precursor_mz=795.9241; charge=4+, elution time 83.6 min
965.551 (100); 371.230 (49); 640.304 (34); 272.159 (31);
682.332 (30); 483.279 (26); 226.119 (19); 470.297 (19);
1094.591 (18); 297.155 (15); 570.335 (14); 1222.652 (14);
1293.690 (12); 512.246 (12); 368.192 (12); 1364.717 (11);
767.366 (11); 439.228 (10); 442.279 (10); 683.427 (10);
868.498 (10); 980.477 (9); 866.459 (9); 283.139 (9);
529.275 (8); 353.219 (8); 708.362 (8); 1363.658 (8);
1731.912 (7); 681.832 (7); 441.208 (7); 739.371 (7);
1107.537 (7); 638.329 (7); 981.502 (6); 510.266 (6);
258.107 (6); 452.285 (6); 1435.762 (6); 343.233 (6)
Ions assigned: 442.279 y4, 570.335 y5, 868.498 y8, 965.551 y9, 483.279 y9++, 1094.591 y10, 1222.652 y11, 1293.690 y12, 1364.717 y13, 1435.762 y14, 1731.912 y17, 866.459 y17++, 272.159 b3, 371.230 b4, 470.297 b5, 353.219 b4-H2O, 452.285 b5-H2O, 343.233 a4, 226.119 PQ internal, 258.107 QE internal, 283.139 PGQ internal, 297.155 AQP internal, 368.192 AQPA internal, 439.228 PQAAA internal, 441.208 PQSQ internal, 510.266 PQAAAA internal, 512.246 PQSQA internal, 640.304 PQSQAQ internal
Sequences that fit:
1) TAVVVPQSQAQPATAPQAAAAQEPGQIQAPVR: 0.90
Calculated monoisotopic mass: 3179.6687 Da | Matched intensity: 81% | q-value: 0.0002 | Protein match: AP2-associated protein kinase 1 (Aak1, Q3UHJ0) | Location: 565-596 | Protein's organism: Mus musculus | Neutral mass: 3179.667 Da | Stretches of unproven order: T1-V3, P6-A15, P16-A18, G25-I27, A29-R32

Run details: Organism: Mus musculus. Whole brain lysed in RIPA, reduced, alkylated, chloroform/methanol precipitated, LysC/trypsin digested, C18 desalted; nanoLC (nanoACQUITY C18, 180 min gradient) on Q Exactive Plus, data-dependent top-20 HCD, label-free quantification. Conditions of this sample: material: whole brain; genotype: wild type (Grb2 fl/fl control). Digest: trypsin. Peptides were fragmented with HCD and the spectra were recorded on Q Exactive Plus.